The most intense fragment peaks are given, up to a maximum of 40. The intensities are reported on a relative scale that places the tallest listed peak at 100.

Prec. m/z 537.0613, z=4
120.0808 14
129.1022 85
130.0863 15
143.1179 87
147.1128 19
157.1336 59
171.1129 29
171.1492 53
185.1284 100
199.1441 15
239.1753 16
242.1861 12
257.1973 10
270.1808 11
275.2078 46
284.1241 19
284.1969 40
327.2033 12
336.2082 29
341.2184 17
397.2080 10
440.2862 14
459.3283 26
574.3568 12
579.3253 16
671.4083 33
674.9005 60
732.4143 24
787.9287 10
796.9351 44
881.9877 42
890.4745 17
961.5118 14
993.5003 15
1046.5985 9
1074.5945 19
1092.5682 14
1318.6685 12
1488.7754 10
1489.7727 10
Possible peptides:
* IAVVGIEDPVRPEVPDAIKK (very high, 99%)
Modified residues: none
Formula: C97H165N25O29
Cleavages seen: 12 of 19
Protein match: Plasma membrane calcium-transporting ATPase 1 (ATP2B1, P20020)
Position in protein: 677-696
Neutral mass: 2144.216 Da
Annotation: 129.1022 = y1-H2O, 130.0863 = y1-NH3, 143.1179 = AV-CO internal, 147.1128 = y1, 157.1336 = a2, 171.1129 = AV internal, 171.1492 = VV-CO internal, 185.1284 = b2, 199.1441 = VV internal, 242.1861 = IK internal, 257.1973 = y2-H2O, 270.1808 = AVV internal, 275.2078 = y2, 284.1241 = PDA internal, 284.1969 = b3, 327.2033 = y6-H2O++, 336.2082 = y6++, 397.2080 = PDAI internal, 440.2862 = b5, 459.3283 = y4, 574.3568 = y5, 579.3253 = PVRPE internal, 671.4083 = y6, 674.9005 = y12++, 732.4143 = y13++, 787.9287 = y14-H2O++, 796.9351 = y14++, 881.9877 = y16++

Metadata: The sample comes from Homo sapiens. Recorded for this sample: clinical group: histologically normal; time: adult; material: frontal cortex; extract: basic reversed-phase peptide fractionation; method: basic reversed-phase fractionation, LTQ Orbitrap Elite; fraction: 10. Acquired with HCD fragmentation.